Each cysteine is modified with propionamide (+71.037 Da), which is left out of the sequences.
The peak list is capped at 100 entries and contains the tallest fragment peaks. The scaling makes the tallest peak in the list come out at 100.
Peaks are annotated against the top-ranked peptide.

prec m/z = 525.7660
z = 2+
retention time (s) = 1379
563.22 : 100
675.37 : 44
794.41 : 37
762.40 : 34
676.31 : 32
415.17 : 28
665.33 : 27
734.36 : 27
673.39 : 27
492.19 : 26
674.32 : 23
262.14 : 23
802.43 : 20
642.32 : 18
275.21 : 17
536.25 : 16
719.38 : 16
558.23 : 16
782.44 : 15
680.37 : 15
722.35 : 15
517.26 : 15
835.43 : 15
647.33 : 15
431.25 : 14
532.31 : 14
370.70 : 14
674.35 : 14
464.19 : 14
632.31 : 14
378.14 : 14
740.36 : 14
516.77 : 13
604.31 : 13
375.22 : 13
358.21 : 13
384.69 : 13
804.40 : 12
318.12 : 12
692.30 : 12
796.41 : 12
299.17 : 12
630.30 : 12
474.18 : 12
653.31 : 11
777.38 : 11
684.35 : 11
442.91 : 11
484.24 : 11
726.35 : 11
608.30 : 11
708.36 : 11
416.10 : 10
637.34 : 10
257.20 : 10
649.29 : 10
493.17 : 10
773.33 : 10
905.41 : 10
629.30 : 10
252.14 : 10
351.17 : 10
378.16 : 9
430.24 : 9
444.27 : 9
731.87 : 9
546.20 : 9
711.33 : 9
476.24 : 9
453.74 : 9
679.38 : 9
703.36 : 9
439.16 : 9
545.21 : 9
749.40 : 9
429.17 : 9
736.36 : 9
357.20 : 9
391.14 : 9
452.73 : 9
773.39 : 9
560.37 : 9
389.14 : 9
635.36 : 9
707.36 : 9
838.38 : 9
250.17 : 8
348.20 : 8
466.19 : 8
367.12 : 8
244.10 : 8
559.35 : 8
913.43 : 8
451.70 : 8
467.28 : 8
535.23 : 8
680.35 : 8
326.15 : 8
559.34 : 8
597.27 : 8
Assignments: 262.14 -> y2 +DK, 375.22 -> y3 +L, 559.35 -> y5 +AI, 673.39 -> y6 +N, 802.43 -> y7 +E, 378.14 -> b3 +(-17.03)-QHE, 492.19 -> b4 +N, 563.22 -> b5 +A, 676.31 -> b6 +I, 474.18 -> b4-H2O, 545.21 -> b5-H2O, 546.20 -> b5-NH3, 464.19 -> a4, 535.23 -> a5, 516.77 -> parent-H2O++, 517.26 -> parent-NH3++, 299.17 -> NAI internal
Best match: (-17.03)-QHENAILDK
Confidence: 0.99
Modifications: cyclisation to pyroglutamate on the N-terminus
Mass error: +3.1 ppm
Bonds covered: 6 of 8
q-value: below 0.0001
Species: Homo sapiens
Observed mass: 1049.517 Da

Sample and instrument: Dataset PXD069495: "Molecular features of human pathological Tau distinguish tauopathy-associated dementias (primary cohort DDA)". Taxon: Homo sapiens. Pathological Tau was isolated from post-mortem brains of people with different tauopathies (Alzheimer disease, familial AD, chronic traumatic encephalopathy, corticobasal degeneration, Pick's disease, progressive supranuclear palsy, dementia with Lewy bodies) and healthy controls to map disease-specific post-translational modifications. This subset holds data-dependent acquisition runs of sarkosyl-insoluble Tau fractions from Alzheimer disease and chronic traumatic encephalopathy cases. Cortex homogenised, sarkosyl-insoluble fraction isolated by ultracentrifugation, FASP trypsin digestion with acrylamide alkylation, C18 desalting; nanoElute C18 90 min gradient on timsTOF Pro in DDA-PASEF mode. Recorded for this sample: material: cerebral cortex; clinical group: chronic traumatic encephalopathy; extract: sarkosyl-insoluble fraction. Digest: trypsin. MS used: timsTOF Pro.